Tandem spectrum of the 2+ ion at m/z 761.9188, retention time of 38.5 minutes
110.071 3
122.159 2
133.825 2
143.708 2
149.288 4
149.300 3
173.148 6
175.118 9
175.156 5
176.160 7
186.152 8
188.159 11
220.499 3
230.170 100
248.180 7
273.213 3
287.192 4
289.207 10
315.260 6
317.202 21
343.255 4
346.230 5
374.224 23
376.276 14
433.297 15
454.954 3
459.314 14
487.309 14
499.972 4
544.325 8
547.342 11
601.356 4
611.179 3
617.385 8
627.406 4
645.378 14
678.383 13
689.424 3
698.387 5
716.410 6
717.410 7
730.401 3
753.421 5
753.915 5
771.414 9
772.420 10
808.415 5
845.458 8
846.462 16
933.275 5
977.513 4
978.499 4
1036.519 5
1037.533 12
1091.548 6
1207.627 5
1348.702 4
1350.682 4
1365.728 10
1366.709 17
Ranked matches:
1) [+229.1629]-SGLGTAEMNGK[+229.1629] (99%)
Elemental formula: C58[13C]8H113N15[15N]2O21S | Bond coverage: 10 of 10 | Measured neutral mass: 1521.823 Da
Labelled peaks: tag ion at 230.170; a1 at 289.207; b1 at 317.202; a2 at 346.230; b2 at 374.224; y1 at 376.276; y2 at 433.297; a3 at 459.314; b3 at 487.309; b4 at 544.325; y3 at 547.342; a5 at 617.385; b5 at 645.378; y4 at 678.383; b6 at 716.410; b7 at 845.458; y8 at 1036.519

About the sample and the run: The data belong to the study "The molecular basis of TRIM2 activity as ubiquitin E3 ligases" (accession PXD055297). Organisms in this study: Homo sapiens and Mus musculus. The study identifies ubiquitination substrates of the E3 ligase TRIM2 with ubiquitin-specific proximity labelling and TMT proteomics in transfected HEK293-T cells, maps TMEM106B ubiquitination sites and interactors, and profiles the full proteome of wild type versus TRIM2/TRIM3 double knockout mouse stem cell-derived neurons. Sample details: method: TMT isobaric labelling, high pH reversed-phase fractionation, nanoLC-MS/MS DDA; fraction: fraction 11. The protease used was trypsin. Spectra were acquired by HCD fragmentation.